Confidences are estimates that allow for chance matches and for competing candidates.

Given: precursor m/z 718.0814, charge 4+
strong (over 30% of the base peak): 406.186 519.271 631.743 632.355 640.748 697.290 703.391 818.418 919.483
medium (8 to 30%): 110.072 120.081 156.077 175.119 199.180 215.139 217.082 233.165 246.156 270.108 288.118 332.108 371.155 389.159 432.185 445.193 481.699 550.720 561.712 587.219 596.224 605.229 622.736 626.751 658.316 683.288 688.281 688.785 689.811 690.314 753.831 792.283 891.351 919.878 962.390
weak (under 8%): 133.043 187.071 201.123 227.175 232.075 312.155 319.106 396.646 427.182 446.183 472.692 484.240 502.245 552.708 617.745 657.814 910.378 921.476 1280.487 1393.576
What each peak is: y1 +R = 175.119 | y2 +A = 246.156 | y3 +C(cam) = 406.186 | y4 +I = 519.271 | y5 +I = 632.355 | y6 +A = 703.391 | y7 +D = 818.418 | b6 = 792.283 | b6(2+) = 396.646 | b7 +V = 891.351 | b7(2+) = 446.183 | b8 +A = 962.390 | b8(2+) = 481.699 | b9(2+) +C(cam) = 561.712 | b10(2+) +S = 605.229 | b11 +A = 1280.487 | b11(2+) = 640.748 | b12 +L = 1393.576 | b12(2+) = 697.290 | b13(2+) +I = 753.831 | y3-NH3 = 389.159 | y4-NH3 = 502.245 | b8-H2O(2+) = 472.692 | b9-H2O(2+) = 552.708 | b10-H2O(2+) = 596.224 | b11-H2O(2+) = 631.743 | b12-H2O(2+) = 688.281 | b16-H2O(2+) = 910.378 | int(DA) = 187.071 | int(LI-CO) = 199.180 | int(IT) = 215.139 | int(TD) = 217.082 | int(LI) = 227.175 | int(AC(cam)) = 232.075 | int(TDA-H2O) = 270.108 | int(TDA) = 288.118 | int(AC(cam)S) = 319.106 | int(TDD) = 332.108 | int(ITDD) = 445.193 | imm H = 110.072 | imm C(cam) = 133.043 | b12-H2O(2+) isotope = 688.785
Shortlist:
1) ENNHC(cam)HVAC(cam)SALITDDLTDAIIC(cam)AR - confident, 99%
Chemical formula: C116H189N37O42S3; Precursor error: +0.4 ppm; Share of listed intensity explained: 77%; Cleavages seen: 15 of 24; Source protein: Lysozyme-like protein 1 (LYZL1, Q6UWQ5); Protein's organism: Homo sapiens; Residues the ladder does not order: E1-H6, T14-T18

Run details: The sample derives from Homo sapiens. The sample: material: ejaculated spermatozoa. Digestion: trypsin. MS/MS fragmentation: HCD.